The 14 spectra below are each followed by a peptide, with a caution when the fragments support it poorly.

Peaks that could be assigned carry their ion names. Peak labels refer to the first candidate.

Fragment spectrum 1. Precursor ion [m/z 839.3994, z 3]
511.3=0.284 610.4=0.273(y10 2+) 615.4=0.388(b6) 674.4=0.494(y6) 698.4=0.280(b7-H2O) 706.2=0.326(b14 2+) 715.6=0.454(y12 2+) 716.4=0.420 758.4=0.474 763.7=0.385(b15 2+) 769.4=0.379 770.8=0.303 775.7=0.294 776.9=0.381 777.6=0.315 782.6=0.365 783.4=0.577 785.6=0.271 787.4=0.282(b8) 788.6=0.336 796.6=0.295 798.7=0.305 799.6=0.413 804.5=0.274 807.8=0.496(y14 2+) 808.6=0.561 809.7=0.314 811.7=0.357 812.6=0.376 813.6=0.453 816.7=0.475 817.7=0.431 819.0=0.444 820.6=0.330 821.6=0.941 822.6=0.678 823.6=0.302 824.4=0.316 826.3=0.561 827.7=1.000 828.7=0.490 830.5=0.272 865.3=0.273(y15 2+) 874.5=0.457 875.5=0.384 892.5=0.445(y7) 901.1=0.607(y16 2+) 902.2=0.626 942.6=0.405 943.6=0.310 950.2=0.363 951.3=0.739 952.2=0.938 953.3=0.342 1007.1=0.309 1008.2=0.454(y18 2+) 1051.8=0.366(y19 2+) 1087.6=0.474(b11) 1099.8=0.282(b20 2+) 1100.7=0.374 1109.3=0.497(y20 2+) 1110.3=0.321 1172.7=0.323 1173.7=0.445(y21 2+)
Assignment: GIEDSLTADGKPLLDVW[Dioxidation]MSHGDK
Confidence in the match: possible, 60%
Also possible: GIEDSLTADGKPLLDVWM[Dioxidation]SHGDK, unlikely, 25%; anything else, unlikely, 15%

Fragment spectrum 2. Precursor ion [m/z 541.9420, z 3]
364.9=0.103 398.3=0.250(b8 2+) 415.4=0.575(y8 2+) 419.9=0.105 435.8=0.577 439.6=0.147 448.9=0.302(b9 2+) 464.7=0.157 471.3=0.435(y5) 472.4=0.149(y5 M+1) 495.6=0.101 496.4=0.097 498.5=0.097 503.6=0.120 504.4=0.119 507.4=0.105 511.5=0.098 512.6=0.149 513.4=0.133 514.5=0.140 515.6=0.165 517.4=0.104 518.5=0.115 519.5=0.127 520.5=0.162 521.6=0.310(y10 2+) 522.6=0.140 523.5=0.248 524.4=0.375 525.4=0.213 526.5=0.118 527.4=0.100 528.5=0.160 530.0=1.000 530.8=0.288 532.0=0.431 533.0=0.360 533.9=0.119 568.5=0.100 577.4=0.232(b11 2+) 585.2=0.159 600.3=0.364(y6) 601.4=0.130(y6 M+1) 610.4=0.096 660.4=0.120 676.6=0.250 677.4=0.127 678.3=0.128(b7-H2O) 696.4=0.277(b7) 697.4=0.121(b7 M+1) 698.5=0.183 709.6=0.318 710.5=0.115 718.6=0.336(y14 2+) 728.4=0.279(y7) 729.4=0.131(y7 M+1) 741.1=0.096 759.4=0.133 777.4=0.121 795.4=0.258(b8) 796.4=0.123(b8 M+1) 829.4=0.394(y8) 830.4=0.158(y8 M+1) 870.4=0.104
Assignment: STGSYSLVTQQ[Deamidated]PLGGK
Confidence in the match: probable, 95%

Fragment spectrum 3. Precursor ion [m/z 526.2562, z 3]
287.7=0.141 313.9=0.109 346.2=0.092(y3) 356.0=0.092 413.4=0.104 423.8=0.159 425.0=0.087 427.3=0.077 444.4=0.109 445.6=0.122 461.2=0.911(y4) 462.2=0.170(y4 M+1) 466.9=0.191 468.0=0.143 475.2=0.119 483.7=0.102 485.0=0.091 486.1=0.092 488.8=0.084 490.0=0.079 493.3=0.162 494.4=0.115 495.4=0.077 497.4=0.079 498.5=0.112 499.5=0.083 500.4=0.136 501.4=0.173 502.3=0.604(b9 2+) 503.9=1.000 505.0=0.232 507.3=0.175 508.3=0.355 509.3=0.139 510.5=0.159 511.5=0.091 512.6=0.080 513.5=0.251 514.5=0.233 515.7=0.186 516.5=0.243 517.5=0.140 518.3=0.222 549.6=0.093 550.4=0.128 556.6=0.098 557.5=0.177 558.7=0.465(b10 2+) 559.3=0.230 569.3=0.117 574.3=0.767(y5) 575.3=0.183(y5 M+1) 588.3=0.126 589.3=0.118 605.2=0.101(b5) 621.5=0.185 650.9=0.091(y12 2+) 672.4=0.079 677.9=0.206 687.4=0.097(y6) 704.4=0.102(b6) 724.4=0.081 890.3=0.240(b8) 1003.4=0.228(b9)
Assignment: M[Dioxidation]LQEAVDALLDNGR
Confidence in the match: probable, 85%
Also possible: anything else, unlikely, 15%

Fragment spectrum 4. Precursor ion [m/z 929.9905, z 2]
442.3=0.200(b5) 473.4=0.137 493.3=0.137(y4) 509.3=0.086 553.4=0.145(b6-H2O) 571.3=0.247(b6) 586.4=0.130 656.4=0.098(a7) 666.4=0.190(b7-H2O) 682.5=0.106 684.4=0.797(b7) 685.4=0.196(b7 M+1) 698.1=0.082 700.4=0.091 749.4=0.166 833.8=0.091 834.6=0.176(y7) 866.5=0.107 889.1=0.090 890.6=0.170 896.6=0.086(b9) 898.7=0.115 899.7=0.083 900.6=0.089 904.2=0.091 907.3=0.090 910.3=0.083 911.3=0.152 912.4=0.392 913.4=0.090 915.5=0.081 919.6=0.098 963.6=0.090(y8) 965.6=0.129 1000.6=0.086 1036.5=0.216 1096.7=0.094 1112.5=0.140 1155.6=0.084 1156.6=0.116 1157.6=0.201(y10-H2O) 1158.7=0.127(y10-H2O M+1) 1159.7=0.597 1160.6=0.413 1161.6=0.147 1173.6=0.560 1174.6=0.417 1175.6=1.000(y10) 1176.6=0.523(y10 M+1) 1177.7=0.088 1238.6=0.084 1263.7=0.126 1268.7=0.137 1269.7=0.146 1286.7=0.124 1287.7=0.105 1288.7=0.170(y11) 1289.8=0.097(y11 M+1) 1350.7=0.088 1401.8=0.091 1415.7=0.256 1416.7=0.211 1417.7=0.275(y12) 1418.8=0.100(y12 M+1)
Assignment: GDLGVEIP[Oxidation]VEEVIFAQK
Confidence in the match: possible, 40%
Also possible: anything else, possible, 60%

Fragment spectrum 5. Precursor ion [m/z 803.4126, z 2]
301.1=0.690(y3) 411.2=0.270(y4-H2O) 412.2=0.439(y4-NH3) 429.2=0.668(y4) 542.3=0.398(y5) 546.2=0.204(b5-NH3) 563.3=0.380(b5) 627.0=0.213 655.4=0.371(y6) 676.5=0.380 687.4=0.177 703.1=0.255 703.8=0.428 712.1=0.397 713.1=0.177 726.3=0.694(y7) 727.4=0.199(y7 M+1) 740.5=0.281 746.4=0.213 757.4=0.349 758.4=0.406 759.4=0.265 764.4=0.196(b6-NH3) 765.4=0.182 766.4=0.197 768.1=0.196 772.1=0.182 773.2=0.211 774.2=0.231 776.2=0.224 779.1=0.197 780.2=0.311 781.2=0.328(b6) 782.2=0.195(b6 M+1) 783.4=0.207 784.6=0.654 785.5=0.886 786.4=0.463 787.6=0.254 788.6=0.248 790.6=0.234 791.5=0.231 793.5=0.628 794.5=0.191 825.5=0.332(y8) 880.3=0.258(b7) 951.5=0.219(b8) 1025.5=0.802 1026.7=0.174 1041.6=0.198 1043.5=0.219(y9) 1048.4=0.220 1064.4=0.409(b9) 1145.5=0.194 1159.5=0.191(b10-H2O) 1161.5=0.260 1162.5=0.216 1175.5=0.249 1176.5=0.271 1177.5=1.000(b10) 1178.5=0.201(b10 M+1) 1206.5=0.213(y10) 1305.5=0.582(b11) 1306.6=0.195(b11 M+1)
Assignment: GNVEYW[Dioxidation]VALIQPGK
Confidence in the match: probable, 90%

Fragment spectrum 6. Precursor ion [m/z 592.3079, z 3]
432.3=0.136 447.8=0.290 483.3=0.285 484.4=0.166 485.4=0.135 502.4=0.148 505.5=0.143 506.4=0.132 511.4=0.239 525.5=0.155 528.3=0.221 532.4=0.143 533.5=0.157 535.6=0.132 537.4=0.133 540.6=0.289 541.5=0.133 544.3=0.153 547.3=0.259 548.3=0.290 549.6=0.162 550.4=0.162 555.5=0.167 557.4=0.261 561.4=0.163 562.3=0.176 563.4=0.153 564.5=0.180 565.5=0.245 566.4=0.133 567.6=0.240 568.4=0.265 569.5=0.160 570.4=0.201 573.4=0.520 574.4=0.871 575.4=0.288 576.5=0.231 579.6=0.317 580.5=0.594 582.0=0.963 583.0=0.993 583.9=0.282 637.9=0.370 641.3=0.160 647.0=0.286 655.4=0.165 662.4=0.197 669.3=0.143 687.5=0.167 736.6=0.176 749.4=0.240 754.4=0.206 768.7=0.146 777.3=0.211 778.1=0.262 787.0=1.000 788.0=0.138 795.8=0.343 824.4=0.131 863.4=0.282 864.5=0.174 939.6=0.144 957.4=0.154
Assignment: no reliable match

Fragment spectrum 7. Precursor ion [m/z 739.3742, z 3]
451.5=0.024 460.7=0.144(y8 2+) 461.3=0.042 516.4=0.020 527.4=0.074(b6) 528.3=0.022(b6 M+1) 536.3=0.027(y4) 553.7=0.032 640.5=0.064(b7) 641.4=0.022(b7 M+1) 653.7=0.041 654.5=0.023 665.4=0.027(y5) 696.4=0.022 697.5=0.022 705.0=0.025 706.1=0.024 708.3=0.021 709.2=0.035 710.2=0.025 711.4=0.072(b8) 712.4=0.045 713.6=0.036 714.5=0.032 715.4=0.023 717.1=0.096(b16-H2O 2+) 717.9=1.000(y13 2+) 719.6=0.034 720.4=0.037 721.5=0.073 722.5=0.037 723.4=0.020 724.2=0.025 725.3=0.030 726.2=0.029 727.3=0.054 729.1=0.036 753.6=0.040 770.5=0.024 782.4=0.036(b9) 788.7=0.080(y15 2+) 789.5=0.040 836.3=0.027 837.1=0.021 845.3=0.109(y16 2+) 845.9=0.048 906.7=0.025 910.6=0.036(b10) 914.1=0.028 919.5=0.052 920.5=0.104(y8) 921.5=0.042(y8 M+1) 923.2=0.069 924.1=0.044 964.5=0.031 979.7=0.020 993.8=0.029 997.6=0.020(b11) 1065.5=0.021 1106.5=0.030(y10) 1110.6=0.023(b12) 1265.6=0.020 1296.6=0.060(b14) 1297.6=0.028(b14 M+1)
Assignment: GEAIGVIAAQSIGEPGTQ[Deamidated]LTM[Oxidation]R
Confidence in the match: probable, 90%
Also possible: GEAIGVIAAQSIGEP[Oxidation]GTQ[Deamidated]LTMR, unlikely, 10%

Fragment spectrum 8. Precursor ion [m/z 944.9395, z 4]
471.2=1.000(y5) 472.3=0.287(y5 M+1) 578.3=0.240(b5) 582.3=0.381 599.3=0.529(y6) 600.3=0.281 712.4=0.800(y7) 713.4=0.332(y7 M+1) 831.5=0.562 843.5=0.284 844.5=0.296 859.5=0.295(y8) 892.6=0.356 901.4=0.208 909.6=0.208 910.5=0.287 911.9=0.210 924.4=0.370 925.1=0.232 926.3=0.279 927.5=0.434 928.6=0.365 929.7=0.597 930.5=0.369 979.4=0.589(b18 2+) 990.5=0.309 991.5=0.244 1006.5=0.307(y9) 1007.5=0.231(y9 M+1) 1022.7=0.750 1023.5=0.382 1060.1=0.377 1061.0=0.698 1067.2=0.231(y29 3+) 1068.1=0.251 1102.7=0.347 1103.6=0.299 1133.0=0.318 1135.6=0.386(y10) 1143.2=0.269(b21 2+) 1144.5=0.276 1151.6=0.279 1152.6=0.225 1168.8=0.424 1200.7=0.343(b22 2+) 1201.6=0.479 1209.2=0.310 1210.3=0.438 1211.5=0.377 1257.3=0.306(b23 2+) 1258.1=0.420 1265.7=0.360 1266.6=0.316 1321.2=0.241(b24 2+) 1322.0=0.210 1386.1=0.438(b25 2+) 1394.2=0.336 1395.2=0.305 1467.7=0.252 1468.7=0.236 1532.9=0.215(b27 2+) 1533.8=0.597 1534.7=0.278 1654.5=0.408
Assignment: YSMPVPMMNIINGGEHADNNVDIQEFM[Oxidation]IQPVGAK isolated at M+1
Confidence in the match: unlikely, 20%
Also possible: YSMPVPMMNIINGGEHADNNVDIQ[Deamidated]EFM[Oxidation]IQPVGAK, unlikely, 10%; YSMPVPMMNIINGGEHADNN[Deamidated]VDIQEFM[Oxidation]IQPVGAK, unlikely, 10%; YSMPVPMMNIIN[Deamidated]GGEHADNNVDIQEFM[Oxidation]IQPVGAK, unlikely, 10%; anything else, possible, 50%

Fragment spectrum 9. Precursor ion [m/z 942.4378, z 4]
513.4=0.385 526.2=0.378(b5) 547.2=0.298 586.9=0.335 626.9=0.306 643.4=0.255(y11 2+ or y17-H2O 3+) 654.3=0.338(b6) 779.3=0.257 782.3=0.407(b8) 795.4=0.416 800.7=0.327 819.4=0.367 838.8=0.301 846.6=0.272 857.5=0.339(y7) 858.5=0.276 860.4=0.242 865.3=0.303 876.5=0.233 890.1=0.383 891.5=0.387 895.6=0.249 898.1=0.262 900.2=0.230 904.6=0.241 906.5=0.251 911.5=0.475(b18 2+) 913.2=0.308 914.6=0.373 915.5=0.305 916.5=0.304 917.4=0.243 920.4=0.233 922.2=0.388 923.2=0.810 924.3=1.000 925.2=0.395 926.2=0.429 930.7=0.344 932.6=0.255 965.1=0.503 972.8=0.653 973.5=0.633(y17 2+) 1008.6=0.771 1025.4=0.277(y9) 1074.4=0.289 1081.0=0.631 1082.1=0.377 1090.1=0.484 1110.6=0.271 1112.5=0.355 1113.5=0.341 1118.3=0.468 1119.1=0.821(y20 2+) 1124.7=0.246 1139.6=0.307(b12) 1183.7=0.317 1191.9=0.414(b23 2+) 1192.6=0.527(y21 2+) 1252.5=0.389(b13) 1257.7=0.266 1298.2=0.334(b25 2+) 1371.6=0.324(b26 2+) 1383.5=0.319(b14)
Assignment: ADPLEQGAGDQGLMFGYATN[Deamidated]ETDVLM[Oxidation]PAPITYAHR
Confidence in the match: possible, 60%
Also possible: ADPLEQGAGDQGLMFGYATNETDVLM[Oxidation]PAPITYAHR isolated at M+1, unlikely, 30%

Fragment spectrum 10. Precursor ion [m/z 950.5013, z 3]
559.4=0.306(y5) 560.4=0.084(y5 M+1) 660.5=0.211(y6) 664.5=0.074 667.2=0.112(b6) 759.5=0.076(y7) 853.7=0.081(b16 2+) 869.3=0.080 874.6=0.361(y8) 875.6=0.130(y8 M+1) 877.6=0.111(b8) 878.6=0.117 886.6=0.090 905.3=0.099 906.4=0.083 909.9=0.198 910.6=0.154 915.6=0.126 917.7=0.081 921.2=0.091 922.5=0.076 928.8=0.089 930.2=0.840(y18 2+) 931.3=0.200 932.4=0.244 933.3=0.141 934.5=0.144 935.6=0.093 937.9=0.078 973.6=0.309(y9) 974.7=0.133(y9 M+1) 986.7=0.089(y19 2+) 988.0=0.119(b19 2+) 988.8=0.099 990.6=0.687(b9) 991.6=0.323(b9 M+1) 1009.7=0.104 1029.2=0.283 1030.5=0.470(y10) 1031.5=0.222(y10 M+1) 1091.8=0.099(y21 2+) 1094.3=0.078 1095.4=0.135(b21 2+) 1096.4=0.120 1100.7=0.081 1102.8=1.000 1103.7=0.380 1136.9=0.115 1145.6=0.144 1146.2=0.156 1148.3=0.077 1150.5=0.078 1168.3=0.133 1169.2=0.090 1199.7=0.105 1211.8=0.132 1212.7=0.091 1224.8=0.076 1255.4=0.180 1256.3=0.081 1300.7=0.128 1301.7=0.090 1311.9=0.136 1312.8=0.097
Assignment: LNVPENPIIPFIEGDGIGVDVTPAMLK isolated at M+1
Confidence in the match: unlikely, 35%
Also possible: LN[Deamidated]VPENPIIPFIEGDGIGVDVTPAMLK, unlikely, 20%; LNVPEN[Deamidated]PIIPFIEGDGIGVDVTPAMLK, unlikely, 15%; anything else, unlikely, 30%

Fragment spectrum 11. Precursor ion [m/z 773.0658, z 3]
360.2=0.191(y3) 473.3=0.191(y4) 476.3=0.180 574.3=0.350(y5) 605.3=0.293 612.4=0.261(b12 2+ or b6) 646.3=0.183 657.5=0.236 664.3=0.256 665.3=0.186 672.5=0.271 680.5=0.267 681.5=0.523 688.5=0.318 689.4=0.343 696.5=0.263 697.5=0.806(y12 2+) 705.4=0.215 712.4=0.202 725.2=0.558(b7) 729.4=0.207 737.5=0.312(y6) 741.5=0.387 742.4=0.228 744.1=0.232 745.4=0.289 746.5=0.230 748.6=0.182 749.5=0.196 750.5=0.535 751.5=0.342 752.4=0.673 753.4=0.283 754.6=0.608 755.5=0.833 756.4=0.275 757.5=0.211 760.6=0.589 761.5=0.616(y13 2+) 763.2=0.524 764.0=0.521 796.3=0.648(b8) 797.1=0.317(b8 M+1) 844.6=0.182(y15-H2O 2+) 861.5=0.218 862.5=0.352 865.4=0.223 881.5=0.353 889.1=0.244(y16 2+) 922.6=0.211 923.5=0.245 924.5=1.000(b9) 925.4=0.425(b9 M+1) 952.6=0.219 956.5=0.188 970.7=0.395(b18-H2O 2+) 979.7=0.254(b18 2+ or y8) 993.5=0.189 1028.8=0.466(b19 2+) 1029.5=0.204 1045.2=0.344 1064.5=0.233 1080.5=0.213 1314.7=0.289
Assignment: VLAEQALAQPTTDELM[Dioxidation]TLVNK
Confidence in the match: unlikely, 35%
Also possible: anything else, likely, 65%

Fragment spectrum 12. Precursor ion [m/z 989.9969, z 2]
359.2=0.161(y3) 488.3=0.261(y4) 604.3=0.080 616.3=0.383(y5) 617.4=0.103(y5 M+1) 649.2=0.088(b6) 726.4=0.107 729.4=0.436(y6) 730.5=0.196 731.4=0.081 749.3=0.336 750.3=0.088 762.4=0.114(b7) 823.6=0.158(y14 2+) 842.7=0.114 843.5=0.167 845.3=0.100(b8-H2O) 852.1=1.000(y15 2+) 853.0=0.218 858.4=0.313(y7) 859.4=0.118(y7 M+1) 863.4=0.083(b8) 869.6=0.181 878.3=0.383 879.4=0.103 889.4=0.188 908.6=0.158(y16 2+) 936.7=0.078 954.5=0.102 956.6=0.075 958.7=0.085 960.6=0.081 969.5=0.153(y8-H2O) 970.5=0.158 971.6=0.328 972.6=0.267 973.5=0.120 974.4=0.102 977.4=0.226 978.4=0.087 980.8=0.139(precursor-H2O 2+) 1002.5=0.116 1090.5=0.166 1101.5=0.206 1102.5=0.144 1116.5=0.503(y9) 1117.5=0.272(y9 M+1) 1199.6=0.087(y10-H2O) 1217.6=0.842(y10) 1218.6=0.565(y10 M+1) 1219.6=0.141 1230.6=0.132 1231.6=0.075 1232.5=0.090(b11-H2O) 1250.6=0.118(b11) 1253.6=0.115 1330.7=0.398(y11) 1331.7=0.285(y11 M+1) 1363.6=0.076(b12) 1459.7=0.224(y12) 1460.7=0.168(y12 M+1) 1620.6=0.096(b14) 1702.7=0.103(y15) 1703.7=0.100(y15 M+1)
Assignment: YLGGEELTEEEIKQ[Deamidated]ALR
Confidence in the match: confident, 99%

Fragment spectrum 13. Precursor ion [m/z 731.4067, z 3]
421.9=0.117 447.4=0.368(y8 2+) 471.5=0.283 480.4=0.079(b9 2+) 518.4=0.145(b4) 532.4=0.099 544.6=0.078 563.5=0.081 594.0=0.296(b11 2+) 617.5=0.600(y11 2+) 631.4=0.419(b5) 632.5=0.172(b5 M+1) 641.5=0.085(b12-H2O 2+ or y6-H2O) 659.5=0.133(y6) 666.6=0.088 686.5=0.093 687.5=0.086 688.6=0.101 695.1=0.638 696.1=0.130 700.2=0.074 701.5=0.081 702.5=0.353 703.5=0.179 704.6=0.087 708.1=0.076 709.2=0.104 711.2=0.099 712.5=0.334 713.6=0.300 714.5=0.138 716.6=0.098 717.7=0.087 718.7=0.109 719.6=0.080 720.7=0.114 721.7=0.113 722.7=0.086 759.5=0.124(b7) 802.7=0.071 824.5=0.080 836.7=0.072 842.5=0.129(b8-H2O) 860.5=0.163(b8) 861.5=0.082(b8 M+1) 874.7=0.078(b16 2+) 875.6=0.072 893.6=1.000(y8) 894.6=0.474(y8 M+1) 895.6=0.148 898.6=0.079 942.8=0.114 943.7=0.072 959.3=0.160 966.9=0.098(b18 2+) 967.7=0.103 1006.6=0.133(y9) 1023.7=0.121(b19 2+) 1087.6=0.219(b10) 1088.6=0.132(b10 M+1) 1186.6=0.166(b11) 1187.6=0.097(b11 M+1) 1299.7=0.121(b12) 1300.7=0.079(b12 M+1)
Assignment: [Delta:H(2)C(2)]-RGDYLGATVQVIPHITNAIK
Confidence in the match: likely, 75%
Also possible: anything else, unlikely, 25%

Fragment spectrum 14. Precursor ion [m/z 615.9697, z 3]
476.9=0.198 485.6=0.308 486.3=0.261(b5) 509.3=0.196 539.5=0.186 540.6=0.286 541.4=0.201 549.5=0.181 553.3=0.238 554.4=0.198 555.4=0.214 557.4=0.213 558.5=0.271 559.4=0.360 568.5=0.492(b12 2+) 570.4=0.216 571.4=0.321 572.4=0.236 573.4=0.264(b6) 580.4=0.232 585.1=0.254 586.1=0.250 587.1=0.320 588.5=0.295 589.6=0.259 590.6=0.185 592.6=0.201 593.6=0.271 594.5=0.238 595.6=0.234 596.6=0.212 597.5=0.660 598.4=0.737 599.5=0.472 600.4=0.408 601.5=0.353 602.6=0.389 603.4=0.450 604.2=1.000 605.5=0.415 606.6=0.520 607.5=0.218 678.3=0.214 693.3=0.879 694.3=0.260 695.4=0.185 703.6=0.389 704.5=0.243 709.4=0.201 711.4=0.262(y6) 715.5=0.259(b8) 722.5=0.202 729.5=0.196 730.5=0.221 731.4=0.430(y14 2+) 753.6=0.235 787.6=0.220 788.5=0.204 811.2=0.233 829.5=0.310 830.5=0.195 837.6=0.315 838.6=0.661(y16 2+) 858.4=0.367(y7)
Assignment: GITITSAATTAFW[Dioxidation]SGMAK
Confidence in the match: possible, 45%
Also possible: GITITSAATTAFWSGM[Dioxidation]AK, possible, 40%; anything else, unlikely, 15%

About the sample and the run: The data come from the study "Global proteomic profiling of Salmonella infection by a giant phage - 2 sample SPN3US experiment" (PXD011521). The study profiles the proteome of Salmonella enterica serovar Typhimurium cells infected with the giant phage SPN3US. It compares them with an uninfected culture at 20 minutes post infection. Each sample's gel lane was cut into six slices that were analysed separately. Proteins were proteolysed with trypsin. Mass spectrometer: LTQ Orbitrap Velos. Fragments were measured at unit resolution, so match them within 0.5 m/z.